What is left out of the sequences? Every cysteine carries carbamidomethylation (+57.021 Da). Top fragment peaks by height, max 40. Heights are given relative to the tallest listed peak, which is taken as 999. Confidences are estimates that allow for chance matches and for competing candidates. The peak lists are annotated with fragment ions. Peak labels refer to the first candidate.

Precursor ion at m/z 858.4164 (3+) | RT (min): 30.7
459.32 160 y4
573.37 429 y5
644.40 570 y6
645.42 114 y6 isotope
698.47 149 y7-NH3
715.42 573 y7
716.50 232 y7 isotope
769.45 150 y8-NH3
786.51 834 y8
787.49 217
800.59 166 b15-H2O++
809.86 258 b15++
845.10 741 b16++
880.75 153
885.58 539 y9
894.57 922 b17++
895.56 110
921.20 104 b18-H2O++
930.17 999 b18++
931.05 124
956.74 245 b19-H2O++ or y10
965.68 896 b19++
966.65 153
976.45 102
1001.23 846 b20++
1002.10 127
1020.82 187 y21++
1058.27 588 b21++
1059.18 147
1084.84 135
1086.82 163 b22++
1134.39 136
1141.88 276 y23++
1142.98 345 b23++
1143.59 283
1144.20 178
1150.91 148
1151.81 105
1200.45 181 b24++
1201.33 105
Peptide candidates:
- YQIEPALHDGDYSGAAVAAANGLNR	0.99
PTMs: none; Calculated mass: 2572.2306 Da; Precursor error: -1.3 ppm; Share of listed intensity explained: 83%; Bond coverage: 12 of 24; From protein: UPF0603 protein Rv2345 (Rv2345, P9WFJ5); Taxon: Mycobacterium tuberculosis; Measured neutral mass: 2572.227 Da

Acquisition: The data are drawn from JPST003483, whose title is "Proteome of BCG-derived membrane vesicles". Taxonomy: Mycobacterium tuberculosis variant bovis BCG. Sample details: strain: BCG; material: membrane vesicles; extract: SDS-PAGE in-gel tryptic digest. The protein sample was treated with trypsin for digestion. What were the spectra measured on? LTQ Orbitrap Velos Pro. Expect fragment mass errors of up to 0.5 m/z.